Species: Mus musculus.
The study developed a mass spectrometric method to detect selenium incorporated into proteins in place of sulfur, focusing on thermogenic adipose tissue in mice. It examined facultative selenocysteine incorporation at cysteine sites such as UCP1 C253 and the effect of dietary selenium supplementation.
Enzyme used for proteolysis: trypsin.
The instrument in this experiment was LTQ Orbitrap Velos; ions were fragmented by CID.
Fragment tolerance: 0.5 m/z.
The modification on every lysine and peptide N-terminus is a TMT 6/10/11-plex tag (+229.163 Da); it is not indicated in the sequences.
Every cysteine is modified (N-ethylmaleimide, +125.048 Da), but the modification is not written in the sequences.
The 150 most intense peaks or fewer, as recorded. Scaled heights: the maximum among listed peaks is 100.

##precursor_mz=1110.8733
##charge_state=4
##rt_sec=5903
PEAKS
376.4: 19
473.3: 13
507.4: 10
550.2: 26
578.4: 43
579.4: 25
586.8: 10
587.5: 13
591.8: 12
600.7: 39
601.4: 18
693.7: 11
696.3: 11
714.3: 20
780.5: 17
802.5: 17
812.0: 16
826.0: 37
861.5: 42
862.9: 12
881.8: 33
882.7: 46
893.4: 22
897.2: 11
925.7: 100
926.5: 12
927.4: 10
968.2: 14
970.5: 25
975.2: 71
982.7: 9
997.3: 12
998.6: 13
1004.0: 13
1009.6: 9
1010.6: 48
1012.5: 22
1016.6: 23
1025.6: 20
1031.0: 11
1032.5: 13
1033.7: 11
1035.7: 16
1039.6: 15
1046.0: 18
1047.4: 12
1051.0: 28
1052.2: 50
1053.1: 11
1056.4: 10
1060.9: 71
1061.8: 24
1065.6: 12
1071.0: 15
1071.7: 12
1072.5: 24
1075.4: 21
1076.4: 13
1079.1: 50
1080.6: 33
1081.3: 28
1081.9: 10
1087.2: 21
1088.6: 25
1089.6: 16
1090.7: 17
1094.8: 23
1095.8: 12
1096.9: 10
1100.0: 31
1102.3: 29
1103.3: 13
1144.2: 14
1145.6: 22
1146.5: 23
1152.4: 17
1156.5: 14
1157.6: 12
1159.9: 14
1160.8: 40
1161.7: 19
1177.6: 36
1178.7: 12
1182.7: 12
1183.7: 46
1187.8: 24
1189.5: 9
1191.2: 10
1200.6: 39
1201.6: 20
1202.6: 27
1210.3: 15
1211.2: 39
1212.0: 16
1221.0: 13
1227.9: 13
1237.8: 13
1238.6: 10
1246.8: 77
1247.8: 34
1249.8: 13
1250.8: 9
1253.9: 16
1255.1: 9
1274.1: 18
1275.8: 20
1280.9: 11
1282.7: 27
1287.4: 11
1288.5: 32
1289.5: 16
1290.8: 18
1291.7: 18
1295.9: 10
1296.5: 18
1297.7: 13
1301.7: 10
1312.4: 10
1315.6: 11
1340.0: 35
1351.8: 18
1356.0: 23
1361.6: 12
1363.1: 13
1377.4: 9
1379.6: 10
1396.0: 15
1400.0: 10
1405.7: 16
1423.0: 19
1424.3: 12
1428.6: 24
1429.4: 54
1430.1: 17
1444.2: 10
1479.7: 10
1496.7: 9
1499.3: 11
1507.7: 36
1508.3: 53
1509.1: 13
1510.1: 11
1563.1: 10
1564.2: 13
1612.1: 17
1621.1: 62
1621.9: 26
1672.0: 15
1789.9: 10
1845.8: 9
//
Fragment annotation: 376.4 -> y1 +K; 507.4 -> y2 +M; 578.4 -> y3 +A; 780.5 -> y5 +SD; 893.4 -> y6 +I; 1177.6 -> y9 +GNI; 1290.8 -> y10 +I; 1405.7 -> y11 +D; 1160.8 -> y18^2+; 1211.2 -> y19^2+ +T; 1246.8 -> y20^2+ +A; 1396.0 -> y23^2+ +AQV; 1508.3 -> y25^2+ +E(-18.01)I; 1621.1 -> y27^2+ +PE; 802.5 -> b3 +QSK; 998.6 -> b5 +PV; 1200.6 -> b7 +TT; 826.0 -> b11^2+; 861.5 -> b12^2+ +A; 925.7 -> b13^2+ +Q; 975.2 -> b14^2+ +V; 1010.6 -> b15^2+ +A; 1253.9 -> b20^2+; 1340.0 -> b22^2+ +GD; 1288.5 -> b31^3+; 1182.7 -> b7-H2O; 1060.9 -> y16^2+ or b16^2+; 1183.7 -> b7-NH3 or b28^3+; 1178.7 -> y9 M+1; 1201.6 -> b7 M+1; 1291.7 -> y10 M+1
Suggested sequence: QSKPVTTPEE(-18.01)IAQVATISANGDKDIGNIISDAMK
Confidence in the match: 0.50
Other contenders: QSKPVTTPE(-18.01)EIAQVATISANGDKDIGNIISDAMK, probability 0.30
Same sequence; the site is what is uncertain.